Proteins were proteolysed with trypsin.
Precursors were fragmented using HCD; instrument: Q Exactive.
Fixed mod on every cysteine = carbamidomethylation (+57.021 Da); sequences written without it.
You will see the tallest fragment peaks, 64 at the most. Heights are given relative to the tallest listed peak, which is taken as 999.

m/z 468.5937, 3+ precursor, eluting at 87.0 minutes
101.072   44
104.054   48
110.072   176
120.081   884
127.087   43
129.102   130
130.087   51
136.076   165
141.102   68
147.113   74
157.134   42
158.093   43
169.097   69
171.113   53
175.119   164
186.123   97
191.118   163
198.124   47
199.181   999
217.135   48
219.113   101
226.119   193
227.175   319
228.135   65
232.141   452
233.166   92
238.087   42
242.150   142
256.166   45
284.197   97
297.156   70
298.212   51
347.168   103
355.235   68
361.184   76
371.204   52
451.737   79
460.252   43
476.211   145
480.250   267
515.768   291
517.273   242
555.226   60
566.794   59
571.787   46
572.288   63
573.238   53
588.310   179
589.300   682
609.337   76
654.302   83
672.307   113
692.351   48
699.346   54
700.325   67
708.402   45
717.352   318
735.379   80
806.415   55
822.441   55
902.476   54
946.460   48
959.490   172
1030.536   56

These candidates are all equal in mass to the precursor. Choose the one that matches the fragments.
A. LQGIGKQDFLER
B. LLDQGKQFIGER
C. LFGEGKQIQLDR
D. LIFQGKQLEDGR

Result: D, LIFQGKQLEDGR.

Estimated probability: 99%
Interpreted peaks: 101.072 imm. Q | 120.081 imm. F | 158.093 y1-NH3 | 175.119 y1 | 186.123 int(GK) | 199.181 a2 | 227.175 b2 | 232.141 y2 | 242.150 int(QL) | 347.168 y3 | 451.737 y8++ | 476.211 y4 | 515.768 y9++ | 589.300 y5 | 699.346 y6-H2O | 700.325 y6-NH3 | 717.352 y6 | 902.476 y8 | 1030.536 y9